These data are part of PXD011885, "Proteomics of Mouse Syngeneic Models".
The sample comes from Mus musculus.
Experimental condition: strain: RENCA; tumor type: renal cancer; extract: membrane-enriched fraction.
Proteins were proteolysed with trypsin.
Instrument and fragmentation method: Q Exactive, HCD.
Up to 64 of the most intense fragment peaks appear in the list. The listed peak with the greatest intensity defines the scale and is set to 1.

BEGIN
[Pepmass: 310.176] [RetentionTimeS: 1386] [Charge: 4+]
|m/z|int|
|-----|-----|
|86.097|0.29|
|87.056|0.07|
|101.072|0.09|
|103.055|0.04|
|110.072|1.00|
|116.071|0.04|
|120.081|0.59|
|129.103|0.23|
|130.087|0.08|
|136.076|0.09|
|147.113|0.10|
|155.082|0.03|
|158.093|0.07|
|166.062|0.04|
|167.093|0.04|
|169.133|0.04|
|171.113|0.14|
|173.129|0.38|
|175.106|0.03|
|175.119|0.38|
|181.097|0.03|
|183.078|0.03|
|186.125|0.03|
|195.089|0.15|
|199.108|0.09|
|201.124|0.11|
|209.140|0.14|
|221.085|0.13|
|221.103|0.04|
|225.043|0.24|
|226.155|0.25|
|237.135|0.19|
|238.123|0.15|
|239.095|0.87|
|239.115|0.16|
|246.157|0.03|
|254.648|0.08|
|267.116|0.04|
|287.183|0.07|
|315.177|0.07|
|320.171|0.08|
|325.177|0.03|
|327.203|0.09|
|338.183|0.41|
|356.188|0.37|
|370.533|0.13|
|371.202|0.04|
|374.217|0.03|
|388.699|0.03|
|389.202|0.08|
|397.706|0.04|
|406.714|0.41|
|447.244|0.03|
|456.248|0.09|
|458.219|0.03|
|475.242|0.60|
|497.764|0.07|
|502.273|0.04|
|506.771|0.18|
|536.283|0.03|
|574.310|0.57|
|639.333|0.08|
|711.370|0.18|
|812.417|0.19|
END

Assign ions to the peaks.
m/z 110.072: immonium H
m/z 136.076: immonium Y
m/z 158.093: y1-NH3
m/z 171.113: int(PT-CO)
m/z 173.129: int(TV-CO)
m/z 175.119: y1
m/z 181.097: int(PT-H2O)
m/z 199.108: int(PT)
m/z 201.124: int(TV)
m/z 209.140: int(HV-CO)
m/z 221.103: int(TH-H2O)
m/z 226.155: b2
m/z 237.135: int(HV)
m/z 238.123: y3(2+)
m/z 239.115: int(TH)
m/z 320.171: y2-H2O
m/z 327.203: b3
m/z 338.183: y2
m/z 356.188: y5(2+)
m/z 370.533: y9(3+)
m/z 397.706: y6-H2O(2+)
m/z 406.714: y6(2+)
m/z 447.244: y7-H2O(2+)
m/z 456.248: y7(2+)
m/z 458.219: y3-NH3
m/z 475.242: y3
m/z 497.764: y8-H2O(2+)
m/z 506.771: y8(2+)
m/z 536.283: int(PTVTH)
m/z 574.310: y4
m/z 711.370: y5
m/z 812.417: y6

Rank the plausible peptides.
KPTVTHVHYR [99%]

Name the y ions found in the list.
y1, y2, y3, y4, y5, y6, y7, y8 and y9.

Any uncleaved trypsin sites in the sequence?
It has none.